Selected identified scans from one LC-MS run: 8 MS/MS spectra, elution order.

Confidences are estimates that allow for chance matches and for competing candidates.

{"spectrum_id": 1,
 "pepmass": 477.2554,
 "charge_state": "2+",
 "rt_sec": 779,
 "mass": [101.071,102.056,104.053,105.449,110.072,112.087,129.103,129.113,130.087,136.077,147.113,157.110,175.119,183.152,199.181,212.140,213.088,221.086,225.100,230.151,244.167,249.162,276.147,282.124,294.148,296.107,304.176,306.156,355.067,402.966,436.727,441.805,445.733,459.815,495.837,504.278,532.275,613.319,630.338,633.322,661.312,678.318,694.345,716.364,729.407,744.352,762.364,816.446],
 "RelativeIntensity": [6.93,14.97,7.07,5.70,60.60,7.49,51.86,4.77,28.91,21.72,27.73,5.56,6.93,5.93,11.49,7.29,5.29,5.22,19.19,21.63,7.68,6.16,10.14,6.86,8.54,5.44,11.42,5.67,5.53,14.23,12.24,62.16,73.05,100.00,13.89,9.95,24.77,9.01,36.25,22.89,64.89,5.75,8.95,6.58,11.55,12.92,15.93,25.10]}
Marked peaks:
* 104.053 = M immonium
* 110.072 = H immonium
* 112.087 = R-NH3 immonium
* 129.113 = R immonium
* 157.110 = y1-H2O+
* 175.119 = y1+
* 225.100 = b2+
* 306.156 = y2+
* 613.319 = y6-NH3+
* 630.338 = y6+
* 729.407 = y7+
* 816.446 = y8+
Peptide: HSVPLGGMR
ID confidence: 98%

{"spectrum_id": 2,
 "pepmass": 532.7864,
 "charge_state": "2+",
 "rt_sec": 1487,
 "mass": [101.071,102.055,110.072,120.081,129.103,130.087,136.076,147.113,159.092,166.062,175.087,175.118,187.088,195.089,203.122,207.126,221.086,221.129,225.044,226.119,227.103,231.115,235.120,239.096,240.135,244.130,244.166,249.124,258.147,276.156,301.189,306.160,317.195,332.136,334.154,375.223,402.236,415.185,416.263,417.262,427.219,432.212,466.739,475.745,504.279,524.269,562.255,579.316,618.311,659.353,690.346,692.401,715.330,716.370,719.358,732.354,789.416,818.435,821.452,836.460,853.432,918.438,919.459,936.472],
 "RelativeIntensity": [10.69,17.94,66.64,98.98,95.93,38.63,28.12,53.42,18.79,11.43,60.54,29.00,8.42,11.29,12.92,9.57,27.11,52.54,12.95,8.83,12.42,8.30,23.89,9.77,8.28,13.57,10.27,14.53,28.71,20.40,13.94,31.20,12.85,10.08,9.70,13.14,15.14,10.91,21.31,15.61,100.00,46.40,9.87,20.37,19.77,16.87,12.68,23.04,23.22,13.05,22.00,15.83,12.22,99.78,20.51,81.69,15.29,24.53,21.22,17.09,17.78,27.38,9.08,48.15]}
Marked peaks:
* 102.055 = E immonium
* 120.081 = F immonium
* 129.103 = y1-H2O+
* 130.087 = y1-NH3+
* 147.113 = y1+
* 226.119 = b2-H2O+
* 227.103 = b2-NH3+
* 235.120 = b4-NH3++
* 244.130 = b2+
* 258.147 = y2-H2O+
* 276.156 = y2+
* 375.223 = y3+
* 415.185 = int(DELG)
* 504.279 = y4-H2O+
* 524.269 = prec-NH3++
* 579.316 = y5+
* 690.346 = b6+
* 692.401 = y6+
* 789.416 = b7+
* 821.452 = y7+
* 936.472 = y8+
Peptide: KDELGFVEK
ID confidence: 99%
Further peaks fit a co-eluting peptide: FWNSETGPK/2 at m/z 533.26, with y2+ 244.166, y3+ 301.189, b2+ 334.154, y4+ 402.236, y6+ 618.311, y7+ 732.354, y8+ 918.438

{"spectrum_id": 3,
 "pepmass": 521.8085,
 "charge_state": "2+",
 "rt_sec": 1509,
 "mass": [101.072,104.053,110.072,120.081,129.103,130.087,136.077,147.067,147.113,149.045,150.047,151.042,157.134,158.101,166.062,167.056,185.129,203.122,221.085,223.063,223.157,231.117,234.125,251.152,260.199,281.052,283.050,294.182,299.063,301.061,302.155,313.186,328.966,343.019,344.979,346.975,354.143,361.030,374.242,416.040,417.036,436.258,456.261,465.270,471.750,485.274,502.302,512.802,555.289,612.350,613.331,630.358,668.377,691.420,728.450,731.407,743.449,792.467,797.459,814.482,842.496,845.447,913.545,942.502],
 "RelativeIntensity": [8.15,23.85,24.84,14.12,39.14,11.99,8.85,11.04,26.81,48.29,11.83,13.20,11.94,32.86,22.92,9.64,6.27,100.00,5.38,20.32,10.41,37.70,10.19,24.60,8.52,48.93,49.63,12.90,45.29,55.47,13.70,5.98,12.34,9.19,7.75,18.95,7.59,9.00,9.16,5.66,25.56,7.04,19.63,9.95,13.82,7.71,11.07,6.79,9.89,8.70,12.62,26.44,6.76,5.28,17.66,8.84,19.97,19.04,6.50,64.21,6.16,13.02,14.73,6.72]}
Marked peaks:
* 110.072 = H immonium
* 120.081 = F immonium
* 129.103 = y1-H2O+
* 130.087 = y1-NH3+
* 147.113 = y1+
* 223.157 = a2+
* 251.152 = b2+
* 294.182 = y2+
* 436.258 = y4+
* 456.261 = y9-H2O++
* 465.270 = y9++
* 512.802 = prec-H2O++
* 691.420 = y7+
* 792.467 = y8+
Peptide: IHTAAIAAFK
ID confidence: 99%

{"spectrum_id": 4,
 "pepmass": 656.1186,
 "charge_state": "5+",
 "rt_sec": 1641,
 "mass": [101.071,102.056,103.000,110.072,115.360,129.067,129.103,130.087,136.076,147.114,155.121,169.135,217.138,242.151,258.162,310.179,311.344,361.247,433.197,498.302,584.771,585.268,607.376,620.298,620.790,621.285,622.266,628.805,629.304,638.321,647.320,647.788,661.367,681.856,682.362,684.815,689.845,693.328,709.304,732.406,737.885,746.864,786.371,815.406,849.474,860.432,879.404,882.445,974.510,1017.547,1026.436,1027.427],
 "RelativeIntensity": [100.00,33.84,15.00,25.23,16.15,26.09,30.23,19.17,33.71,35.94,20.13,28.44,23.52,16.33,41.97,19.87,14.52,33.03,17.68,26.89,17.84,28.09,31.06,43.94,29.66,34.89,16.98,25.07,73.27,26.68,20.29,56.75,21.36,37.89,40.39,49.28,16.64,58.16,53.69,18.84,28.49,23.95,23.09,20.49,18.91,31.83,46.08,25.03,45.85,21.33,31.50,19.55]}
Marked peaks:
* 101.071 = a1+
* 102.056 = E immonium
* 110.072 = H immonium
* 129.103 = y1-H2O+
* 130.087 = y1-NH3+
* 136.076 = Y immonium
* 147.114 = y1+
* 242.151 = b2+
* 361.247 = y3+
* 498.302 = y4+
* 584.771 = b10-H2O++
* 585.268 = b10-NH3++
* 620.298 = b11-H2O++
* 620.790 = b11-NH3++
* 621.285 = b11-NH3++ isotope
* 629.304 = b11++
* 661.367 = y5+
* 681.856 = y12++
* 682.362 = y12++ isotope
* 684.815 = b12-NH3++
* 693.328 = b12++
* 732.406 = y6+
* 882.445 = y16++
* 974.510 = y8+
Peptide: QLQAQHHPDMAQQGSEQSSTLNQAYHTLK
ID confidence: 90%

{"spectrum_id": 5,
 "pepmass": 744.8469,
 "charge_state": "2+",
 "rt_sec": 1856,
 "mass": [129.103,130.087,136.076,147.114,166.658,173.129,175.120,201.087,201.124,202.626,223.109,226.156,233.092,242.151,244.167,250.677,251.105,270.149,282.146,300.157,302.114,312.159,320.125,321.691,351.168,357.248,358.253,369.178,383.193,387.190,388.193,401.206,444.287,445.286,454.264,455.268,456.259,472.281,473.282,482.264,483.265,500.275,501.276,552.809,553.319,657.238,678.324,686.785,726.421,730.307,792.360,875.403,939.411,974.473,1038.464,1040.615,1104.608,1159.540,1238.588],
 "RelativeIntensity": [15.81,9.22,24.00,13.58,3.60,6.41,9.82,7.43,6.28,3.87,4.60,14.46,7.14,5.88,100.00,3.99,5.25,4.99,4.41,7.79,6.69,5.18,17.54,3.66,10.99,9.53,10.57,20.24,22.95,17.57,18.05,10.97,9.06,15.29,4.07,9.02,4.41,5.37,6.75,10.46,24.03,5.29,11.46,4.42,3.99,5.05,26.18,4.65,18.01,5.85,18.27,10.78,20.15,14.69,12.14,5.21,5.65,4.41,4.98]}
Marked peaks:
* 136.076 = Y immonium
* 175.120 = y1+
* 223.109 = a2+
* 233.092 = b2-H2O+
* 251.105 = b2+
* 320.125 = b3-H2O+
* 678.324 = y5+
* 792.360 = y6+
* 875.403 = y7-CH4SO+
* 939.411 = y7+
* 974.473 = y8-CH4SO+
* 1038.464 = y8+
* 1238.588 = y10+
Peptide: YSSIVM(ox)NPYNER
ID confidence: 99%

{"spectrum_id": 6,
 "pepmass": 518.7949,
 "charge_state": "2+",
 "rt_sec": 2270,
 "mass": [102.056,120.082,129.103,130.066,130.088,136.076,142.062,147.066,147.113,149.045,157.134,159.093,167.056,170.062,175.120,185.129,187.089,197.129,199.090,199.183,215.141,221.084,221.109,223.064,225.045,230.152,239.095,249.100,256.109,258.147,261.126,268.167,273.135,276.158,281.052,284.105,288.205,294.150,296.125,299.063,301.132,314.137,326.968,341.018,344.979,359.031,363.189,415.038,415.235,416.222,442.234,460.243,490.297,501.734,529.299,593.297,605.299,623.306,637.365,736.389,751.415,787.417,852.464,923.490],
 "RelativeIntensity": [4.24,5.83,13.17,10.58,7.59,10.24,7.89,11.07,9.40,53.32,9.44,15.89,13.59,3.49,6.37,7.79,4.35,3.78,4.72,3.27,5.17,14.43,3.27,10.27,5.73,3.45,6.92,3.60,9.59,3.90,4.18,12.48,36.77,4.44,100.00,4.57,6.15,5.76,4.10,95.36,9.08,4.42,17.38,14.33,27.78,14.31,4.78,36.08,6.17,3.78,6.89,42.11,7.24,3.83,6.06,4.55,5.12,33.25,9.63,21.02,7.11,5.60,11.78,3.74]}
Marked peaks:
* 120.082 = F immonium
* 157.134 = a2+
* 175.120 = y1+
* 185.129 = b2+
* 268.167 = b3-H2O+
* 288.205 = y2+
* 490.297 = y4+
* 637.365 = y5+
* 751.415 = y6+
* 852.464 = y7+
* 923.490 = y8+
Peptide: LATNFTTLR
ID confidence: 90%
Further peaks fit a co-eluting peptide: NWIYPSEK/2 at m/z 518.76, with y1+ 147.113, y2+ 276.158, b2+ 301.132, y3+ 363.189, y4+ 460.243, y5+ 623.306, y6+ 736.389

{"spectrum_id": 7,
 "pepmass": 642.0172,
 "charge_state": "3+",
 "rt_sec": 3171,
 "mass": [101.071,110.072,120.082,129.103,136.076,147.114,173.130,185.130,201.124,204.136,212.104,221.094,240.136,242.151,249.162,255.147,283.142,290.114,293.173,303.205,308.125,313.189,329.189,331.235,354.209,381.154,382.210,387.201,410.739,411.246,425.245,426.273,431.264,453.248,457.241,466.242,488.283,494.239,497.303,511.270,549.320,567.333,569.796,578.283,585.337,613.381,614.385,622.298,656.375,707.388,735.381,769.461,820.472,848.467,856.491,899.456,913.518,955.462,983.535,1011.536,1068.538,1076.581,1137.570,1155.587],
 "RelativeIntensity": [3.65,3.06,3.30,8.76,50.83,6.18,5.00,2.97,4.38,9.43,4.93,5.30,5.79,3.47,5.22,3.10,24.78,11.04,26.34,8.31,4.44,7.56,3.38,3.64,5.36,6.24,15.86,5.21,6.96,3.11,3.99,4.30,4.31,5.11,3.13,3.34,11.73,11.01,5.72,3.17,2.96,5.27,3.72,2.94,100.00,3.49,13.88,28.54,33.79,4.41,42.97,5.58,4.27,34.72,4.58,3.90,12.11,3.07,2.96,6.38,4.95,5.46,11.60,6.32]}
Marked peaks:
* 110.072 = H immonium
* 120.082 = F immonium
* 129.103 = y1-H2O+
* 136.076 = Y immonium
* 147.114 = y1+
* 185.130 = b2+
* 769.461 = b7+
* 856.491 = b8+
* 1137.570 = y10-H2O+
* 1155.587 = y10+
Peptide: IASRIIDSFAYSSKHTK
ID confidence: 85%

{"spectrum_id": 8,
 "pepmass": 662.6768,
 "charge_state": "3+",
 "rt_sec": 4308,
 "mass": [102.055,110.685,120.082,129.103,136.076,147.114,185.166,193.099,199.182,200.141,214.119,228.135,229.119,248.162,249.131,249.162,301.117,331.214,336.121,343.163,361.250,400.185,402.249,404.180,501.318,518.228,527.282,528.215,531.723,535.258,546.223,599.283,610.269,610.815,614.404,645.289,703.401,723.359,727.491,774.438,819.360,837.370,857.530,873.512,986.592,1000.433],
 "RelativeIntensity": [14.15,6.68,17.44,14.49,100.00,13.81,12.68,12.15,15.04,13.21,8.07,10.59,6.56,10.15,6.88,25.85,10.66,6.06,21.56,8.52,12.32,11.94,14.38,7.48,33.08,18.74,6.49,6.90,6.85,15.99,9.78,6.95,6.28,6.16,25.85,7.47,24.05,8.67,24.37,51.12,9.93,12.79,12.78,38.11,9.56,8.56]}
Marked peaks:
* 102.055 = E immonium
* 129.103 = y1-H2O+
* 136.076 = Y immonium
* 147.114 = y1+
* 229.119 = int(DL)
* 248.162 = y2+
* 249.162 = a2+
* 301.117 = int(AND)
* 343.163 = int(NDL)
* 361.250 = y3+
* 400.185 = int(VAND)
* 703.401 = y6+
* 774.438 = y7+
* 819.360 = b8-H2O+
* 837.370 = b8+
* 873.512 = y8+
* 986.592 = y9+
* 1000.433 = b9+
Peptide: LYSATDEGYLVANDLLTK
ID confidence: 90%
Further peaks fit a co-eluting peptide: TNKQENLEAEVLLVAVGR/3 at m/z 661.70, with y3+ 331.214, y4+ 402.249, y5+ 501.318, y6+ 614.404, y7+ 727.491

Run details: Sample from Saccharomyces cerevisiae. Recorded for this sample: material: mitochondria; genotype: wild type; method: Orbitrap Exploris 480, DDA positive mode. Protease used: trypsin. Fragment ions were generated by HCD.